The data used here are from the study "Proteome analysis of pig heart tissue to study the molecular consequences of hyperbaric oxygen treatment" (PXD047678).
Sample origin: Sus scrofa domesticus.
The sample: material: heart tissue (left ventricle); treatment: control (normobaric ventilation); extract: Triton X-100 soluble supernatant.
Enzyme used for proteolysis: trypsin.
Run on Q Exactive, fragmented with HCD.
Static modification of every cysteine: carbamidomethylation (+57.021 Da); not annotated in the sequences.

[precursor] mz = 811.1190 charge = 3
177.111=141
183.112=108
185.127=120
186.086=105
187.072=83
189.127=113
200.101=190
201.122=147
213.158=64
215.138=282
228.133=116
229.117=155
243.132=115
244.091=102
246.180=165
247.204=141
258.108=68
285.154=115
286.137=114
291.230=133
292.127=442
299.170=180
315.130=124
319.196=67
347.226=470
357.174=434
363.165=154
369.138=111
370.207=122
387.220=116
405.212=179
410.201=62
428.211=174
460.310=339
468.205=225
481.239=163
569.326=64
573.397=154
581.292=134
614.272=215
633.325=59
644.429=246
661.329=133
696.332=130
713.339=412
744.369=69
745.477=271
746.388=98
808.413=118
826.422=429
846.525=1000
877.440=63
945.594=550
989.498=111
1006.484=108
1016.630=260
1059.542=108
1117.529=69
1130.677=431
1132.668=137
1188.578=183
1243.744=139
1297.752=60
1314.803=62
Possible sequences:
* LDQAGEVLYQALNAVTTAILTVK - 0.99
Modified residues: none
Precursor mass error: -0.7 ppm
Intensity explained: 81%
Backbone bonds with an ion: 19 of 22
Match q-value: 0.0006
Measured neutral mass: 2430.335 Da
Stretches of unproven order: L1-D2, G5-E6, V22-K23
Annotation: 246.180 -> y2; 347.226 -> y3; 460.310 -> y4; 573.397 -> y5; 644.429 -> y6; 745.477 -> y7; 846.525 -> y8; 945.594 -> y9; 1016.630 -> y10; 1130.677 -> y11; 1243.744 -> y12; 1314.803 -> y13; 229.117 -> b2; 357.174 -> b3; 428.211 -> b4; 614.272 -> b6; 713.339 -> b7; 826.422 -> b8; 989.498 -> b9; 1188.578 -> b11; 1297.752 -> y13-NH3; 410.201 -> b4-H2O; 468.205 -> b5-NH3; 808.413 -> b8-H2O; 201.122 -> a2; 185.127 -> internal-AL; 186.086 -> internal-NA; 187.072 -> internal-GE; 200.101 -> internal-QA; 213.158 -> internal-VL; 215.138 -> internal-LT; 228.133 -> internal-LN; 244.091 -> internal-DQ; 258.108 -> internal-AGE; 285.154 -> internal-NAV; 286.137 -> internal-GEV; 292.127 -> internal-YQ; 299.170 -> internal-ALN; 315.130 -> internal-DQA; 363.165 -> internal-YQA; 370.207 -> internal-ALNA; 387.220 -> internal-TTAI; 405.212 -> internal-LYQ